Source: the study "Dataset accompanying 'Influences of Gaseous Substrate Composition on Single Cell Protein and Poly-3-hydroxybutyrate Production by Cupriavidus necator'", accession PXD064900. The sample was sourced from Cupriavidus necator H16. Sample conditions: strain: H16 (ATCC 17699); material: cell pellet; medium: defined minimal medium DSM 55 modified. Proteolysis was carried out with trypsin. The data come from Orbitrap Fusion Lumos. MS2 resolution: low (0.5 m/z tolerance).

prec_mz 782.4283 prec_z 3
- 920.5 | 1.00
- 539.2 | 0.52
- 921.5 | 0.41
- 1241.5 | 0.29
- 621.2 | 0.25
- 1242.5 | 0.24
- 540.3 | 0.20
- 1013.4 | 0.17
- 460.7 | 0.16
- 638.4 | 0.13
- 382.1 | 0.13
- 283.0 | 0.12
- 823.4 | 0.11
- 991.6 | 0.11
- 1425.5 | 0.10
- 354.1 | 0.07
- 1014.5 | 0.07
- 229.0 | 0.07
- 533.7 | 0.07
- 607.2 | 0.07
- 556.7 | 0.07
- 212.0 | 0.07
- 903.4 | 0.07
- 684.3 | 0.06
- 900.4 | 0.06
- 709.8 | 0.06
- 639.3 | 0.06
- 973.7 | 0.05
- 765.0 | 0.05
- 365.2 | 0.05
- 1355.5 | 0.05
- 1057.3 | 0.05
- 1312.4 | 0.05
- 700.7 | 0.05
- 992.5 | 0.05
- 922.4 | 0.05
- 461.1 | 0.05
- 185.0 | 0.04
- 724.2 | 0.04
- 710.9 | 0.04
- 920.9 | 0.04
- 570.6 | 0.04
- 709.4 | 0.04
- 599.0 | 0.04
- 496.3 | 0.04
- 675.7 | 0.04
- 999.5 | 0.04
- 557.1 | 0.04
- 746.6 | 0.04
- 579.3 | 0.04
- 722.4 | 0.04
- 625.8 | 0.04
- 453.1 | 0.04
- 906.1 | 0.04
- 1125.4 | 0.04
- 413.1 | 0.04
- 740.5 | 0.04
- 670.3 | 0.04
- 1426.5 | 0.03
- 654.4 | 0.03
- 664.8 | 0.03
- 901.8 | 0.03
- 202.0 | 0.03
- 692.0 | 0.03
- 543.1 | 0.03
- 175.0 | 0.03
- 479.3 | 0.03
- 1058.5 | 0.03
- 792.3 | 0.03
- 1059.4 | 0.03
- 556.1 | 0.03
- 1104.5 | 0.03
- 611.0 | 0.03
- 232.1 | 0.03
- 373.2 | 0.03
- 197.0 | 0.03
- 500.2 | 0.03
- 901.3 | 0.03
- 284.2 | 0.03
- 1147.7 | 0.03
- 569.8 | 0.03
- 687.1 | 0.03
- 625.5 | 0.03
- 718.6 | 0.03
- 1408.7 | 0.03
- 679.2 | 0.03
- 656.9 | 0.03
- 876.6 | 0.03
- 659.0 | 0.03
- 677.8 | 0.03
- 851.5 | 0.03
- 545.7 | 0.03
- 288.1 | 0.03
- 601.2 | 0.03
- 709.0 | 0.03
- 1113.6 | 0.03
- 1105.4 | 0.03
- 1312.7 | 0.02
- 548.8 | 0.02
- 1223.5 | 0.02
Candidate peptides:
* LAEDKDLDLVEIAPNAVPPVAR - 99%
Modified residues: none; Calculated monoisotopic mass: 2344.2638 Da; Precursor error: -0.3 ppm; Matched intensity: 52%; Backbone bonds with an ion: 12 of 21; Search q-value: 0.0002; Precursor neutral mass: 2344.263 Da; Order not shown by the fragments: L1-A2, E3-K5, D6-D8, V10-E11, P18-A21
Labelled peaks:
- y1, 175.0
- b2, 185.0
- y9++, 460.7
- y5, 539.2
- y5 13C, 540.3
- b5, 557.1
- b11++ or y6-NH3, 621.2
- y6, 638.4
- y6 13C, 639.3
- y7, 709.4
- y8, 823.4
- b8, 900.4
- b8 13C, 901.3
- y9, 920.5
- y10, 991.6
- y10 13C, 992.5
- b9, 1013.4
- b9 13C, 1014.5
- y11, 1104.5
- y11 13C, 1105.4
- b11, 1241.5
- b11 13C, 1242.5
- b13, 1425.5
- b13 13C, 1426.5